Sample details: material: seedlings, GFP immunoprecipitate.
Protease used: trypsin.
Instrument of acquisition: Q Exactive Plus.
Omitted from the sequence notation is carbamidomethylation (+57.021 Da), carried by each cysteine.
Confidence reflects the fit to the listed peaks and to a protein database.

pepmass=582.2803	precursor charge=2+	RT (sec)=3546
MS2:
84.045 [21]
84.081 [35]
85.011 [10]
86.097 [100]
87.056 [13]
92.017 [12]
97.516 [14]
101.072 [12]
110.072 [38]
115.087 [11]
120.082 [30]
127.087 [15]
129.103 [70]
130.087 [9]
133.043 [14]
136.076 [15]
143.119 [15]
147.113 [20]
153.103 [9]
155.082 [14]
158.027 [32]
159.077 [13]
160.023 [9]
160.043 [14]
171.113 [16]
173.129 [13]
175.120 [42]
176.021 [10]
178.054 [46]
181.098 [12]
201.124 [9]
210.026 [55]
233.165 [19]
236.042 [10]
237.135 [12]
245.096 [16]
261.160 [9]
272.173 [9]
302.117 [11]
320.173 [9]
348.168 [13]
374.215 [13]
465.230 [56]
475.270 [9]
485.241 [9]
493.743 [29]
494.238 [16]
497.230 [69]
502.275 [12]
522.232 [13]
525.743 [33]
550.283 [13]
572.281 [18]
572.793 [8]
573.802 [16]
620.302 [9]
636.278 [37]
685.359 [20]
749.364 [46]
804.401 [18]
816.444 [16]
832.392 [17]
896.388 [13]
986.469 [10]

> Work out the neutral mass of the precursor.
The expression (m/z − 1.00728) × 2 evaluates to 1162.546 Da.

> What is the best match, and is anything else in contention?
IGPM(ox)LNEM(ox)AR - almost certain

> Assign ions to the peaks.
mz,ion
175.120,y1
522.232,y4
636.278,y5
749.364,y6
896.388,y7
497.230,y8 2+
525.743,y9 2+
171.113,b2
572.281,y5-CH4SO
465.230,y8-CH4SO 2+
986.469,y9-CH4SO
493.743,y9-CH4SO 2+
153.103,b2-H2O
143.119,a2
550.283,p-CH4SO 2+
302.117,internal GPM(ox)
84.045,imm. E-H2O
86.097,imm. L/I
87.056,imm. N

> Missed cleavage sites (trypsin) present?
Zero.